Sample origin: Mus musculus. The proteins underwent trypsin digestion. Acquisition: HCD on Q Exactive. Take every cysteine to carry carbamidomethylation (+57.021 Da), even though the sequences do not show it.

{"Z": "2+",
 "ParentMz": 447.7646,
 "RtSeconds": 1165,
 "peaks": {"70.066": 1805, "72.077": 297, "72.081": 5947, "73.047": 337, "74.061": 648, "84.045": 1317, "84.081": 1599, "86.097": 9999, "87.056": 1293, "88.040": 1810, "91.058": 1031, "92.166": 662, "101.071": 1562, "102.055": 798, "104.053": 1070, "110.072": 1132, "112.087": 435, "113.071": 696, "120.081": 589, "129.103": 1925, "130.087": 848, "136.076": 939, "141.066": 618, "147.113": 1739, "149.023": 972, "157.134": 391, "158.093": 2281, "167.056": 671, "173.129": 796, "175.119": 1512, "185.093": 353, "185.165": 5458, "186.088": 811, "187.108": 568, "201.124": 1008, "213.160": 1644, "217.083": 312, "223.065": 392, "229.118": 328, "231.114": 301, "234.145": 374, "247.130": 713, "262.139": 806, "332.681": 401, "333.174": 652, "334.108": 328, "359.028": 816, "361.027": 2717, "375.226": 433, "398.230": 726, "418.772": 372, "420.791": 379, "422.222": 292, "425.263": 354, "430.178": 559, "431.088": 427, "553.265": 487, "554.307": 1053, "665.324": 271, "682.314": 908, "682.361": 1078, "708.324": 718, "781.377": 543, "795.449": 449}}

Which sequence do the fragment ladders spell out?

Precursor m/z 447.7646 at 2+ works out to 893.515 Da neutral mass.

y ladder as read from the C-terminus, with water plus a proton (19.018) as the base:
y1 175.119: +156.101 = R
y3 425.263: +250.144 = a gap that could be H + L/I
y4 554.307: +129.044 = E
y5 682.361: +128.054 = Q
y6 795.449: +113.088 = L/I
Subtract the last y ion from the whole peptide (MH+): 99.07 = V

Combined: VLQE<250.144>R. These steps give only the mass of each gap. Mass does not tell L from I, so L stands for either.

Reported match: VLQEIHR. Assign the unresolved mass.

- IH: calculated 250.143, observed 250.144
Calculated mass 893.508 Da; observed 893.515 Da.

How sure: 98%
Explained peaks:
72.081 Imm-V
84.045 Imm-E-H2O
86.097 Imm-L/I
101.071 Imm-Q
102.055 Imm-E
110.072 Imm-H
112.087 Imm-R-NH3
158.093 y1-NH3
175.119 y1
185.165 a2
213.160 b2
332.681 y5-H2O²⁺
333.174 y5-NH3²⁺
398.230 y6²⁺
425.263 y3
554.307 y4
682.361 y5
795.449 y6